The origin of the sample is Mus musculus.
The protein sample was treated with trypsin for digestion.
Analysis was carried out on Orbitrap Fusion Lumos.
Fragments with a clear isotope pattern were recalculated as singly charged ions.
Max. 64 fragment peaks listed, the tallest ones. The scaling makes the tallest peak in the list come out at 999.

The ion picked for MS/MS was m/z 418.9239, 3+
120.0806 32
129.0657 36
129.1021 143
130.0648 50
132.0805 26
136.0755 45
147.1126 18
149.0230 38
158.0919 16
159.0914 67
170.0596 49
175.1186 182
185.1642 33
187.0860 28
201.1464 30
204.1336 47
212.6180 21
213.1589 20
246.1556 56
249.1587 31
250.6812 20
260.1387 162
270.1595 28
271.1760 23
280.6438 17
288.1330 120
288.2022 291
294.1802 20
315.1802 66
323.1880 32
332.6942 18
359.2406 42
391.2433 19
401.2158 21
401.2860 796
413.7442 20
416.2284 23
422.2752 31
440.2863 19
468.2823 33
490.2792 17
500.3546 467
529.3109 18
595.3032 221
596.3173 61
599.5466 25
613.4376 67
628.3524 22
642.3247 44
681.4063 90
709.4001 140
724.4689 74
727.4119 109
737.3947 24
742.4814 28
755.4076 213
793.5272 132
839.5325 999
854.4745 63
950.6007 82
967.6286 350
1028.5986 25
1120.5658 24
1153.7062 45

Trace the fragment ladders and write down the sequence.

The precursor m/z of 418.9239 at charge 3+ translates to a neutral mass of 1253.750 Da.

y series, read from the C-terminus, beginning at water plus a proton (19.018):
y1 175.1186: +156.1008 = R
y2 288.2022: +113.0836 = L/I
y3 401.2860: +113.0838 = L/I
y4 500.3546: +99.0686 = V
y5 613.4376: +113.0830 = L/I
y6 742.4814: +129.0438 = perhaps E
y7 839.5325: +97.0511 = P
y8 967.6286: +128.0961 = K
y9 1153.7062: +186.0776 = W
MH+ exceeds the last y ion by 101.05, corresponding to T

b fragments, read from the N-terminus, starting with one proton (1.007):
b2 288.1330: +287.1257 = a gap that fits M + R, or T + W (order open)
b3 416.2284: +128.0954 = K
b5 642.3247: +226.0963 = a gap that fits E + P (order open)
b6 755.4076: +113.0829 = L/I
b7 854.4745: +99.0669 = V
Taking water and the last b ion from MH+ leaves 382.27 = a gap that this step does not resolve

That gives TWKP[129.0438]LVLLR; these steps do not settle the rest. Any L could be I.

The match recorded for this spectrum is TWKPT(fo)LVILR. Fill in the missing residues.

Gap 129.0438 -> T(fo) (129.043)
Peptide mass: 1253.750 Da (calculated).

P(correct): 90%
Peak annotations: {"158.0919": "y1-NH3", "159.0914": "immonium W", "175.1186": "y1", "185.1642": "LV-CO internal", "201.1464": "y3(2+)", "213.1589": "LV internal", "250.6812": "y4(2+)", "260.1387": "a2", "271.1760": "y2-NH3", "288.1330": "b2", "288.2022": "y2", "315.1802": "WK internal", "401.2860": "y3", "416.2284": "b3", "468.2823": "KPT(fo)L internal", "500.3546": "y4", "613.4376": "y5", "642.3247": "b5", "724.4689": "y6-H2O", "727.4119": "a6", "737.3947": "b6-H2O", "742.4814": "y6", "755.4076": "b6", "839.5325": "y7", "854.4745": "b7", "950.6007": "y8-NH3", "967.6286": "y8", "1153.7062": "y9"}